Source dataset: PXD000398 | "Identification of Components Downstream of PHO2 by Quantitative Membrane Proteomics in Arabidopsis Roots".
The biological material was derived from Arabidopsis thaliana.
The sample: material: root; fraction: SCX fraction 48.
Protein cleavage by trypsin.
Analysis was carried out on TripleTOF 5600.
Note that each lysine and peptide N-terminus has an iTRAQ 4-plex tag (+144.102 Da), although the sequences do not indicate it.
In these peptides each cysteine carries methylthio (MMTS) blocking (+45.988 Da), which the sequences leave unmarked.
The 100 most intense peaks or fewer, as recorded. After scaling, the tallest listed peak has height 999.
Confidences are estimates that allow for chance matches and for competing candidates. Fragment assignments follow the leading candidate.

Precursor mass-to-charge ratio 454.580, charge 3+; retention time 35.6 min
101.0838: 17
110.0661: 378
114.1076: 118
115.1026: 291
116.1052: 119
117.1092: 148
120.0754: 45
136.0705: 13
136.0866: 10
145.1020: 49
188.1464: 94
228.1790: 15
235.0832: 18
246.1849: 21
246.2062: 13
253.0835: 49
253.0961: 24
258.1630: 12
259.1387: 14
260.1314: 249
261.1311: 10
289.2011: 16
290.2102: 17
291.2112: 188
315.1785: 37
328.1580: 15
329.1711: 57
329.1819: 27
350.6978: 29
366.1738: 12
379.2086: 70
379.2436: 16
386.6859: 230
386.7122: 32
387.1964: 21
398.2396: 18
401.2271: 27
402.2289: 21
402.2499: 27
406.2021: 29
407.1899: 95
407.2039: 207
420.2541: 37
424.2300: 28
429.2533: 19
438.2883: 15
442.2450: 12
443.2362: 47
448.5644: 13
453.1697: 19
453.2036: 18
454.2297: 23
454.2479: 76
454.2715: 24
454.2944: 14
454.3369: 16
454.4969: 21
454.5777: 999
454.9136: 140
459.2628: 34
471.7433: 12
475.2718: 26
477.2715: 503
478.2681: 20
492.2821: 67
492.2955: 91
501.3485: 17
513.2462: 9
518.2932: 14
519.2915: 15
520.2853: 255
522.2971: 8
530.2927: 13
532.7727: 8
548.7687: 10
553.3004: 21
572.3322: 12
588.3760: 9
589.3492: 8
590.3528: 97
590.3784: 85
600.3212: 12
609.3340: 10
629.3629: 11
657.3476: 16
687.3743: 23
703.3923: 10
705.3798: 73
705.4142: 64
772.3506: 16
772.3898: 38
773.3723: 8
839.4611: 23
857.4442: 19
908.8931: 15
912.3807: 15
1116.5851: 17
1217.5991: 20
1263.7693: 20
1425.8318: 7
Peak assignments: [(291.2112, "y1 +K"), (420.2541, "y2 +E"), (477.2715, "y3 +G"), (590.3528, "y4 +I"), (705.3798, "y5 +D"), (478.2681, "y7²⁺ +IH"), (260.1314, "b1 +D"), (407.2039, "b2 +F"), (520.2853, "b3 +I"), (657.3476, "b4 +H"), (329.1819, "b4²⁺"), (772.3898, "b5 +D"), (386.6859, "b5²⁺"), (443.2362, "b6²⁺ +I"), (471.7433, "b7²⁺ +G"), (402.2499, "y2-H2O"), (459.2628, "y3-H2O"), (687.3743, "y5-H2O"), (379.2086, "a2"), (492.2955, "a3"), (454.5777, "p³⁺"), (366.1738, "IHD internal"), (513.2462, "FIHD internal"), (114.1076, "tag reporter"), (115.1026, "tag reporter"), (116.1052, "tag reporter"), (117.1092, "tag reporter"), (454.9136, "p³⁺ iso1")]
Assignment: DFIHDIGEK, 99%
Modifications: only the fixed ones
Chemical formula: C56[13C]6H96N14[15N]2O18
Explained intensity: 66%
Backbone bonds with an ion: 8 of 8
Neutral mass: 1360.718 Da
Stretches of unproven order: none